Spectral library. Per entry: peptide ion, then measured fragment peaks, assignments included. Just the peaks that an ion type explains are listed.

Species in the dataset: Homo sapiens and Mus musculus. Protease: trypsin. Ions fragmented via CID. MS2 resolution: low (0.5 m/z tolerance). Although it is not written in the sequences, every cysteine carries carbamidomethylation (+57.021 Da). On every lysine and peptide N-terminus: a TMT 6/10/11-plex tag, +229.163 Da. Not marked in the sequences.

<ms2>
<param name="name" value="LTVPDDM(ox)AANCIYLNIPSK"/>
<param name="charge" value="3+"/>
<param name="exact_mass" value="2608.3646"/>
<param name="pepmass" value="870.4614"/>
<masses>376.34 560.23 561.31 673.43 773.88 787.48 855.26 900.32 912.04 969.07 1017.43 1025.99 1063.58 1159.44</masses>
<heights>3 71 13 6 4 9 7 4 5 5 3 100 4 4</heights>
<label>"y(1)" "y(3)" "y(3) isotope" "y(4)" "b(12)++" "y(5)" "b(13)++" "y(6)" "b(14)++" "b(15)++" "b(7)" "b(16)++" "y(7)" "b(9)"</label>
</ms2>
Posterior probability: 0.99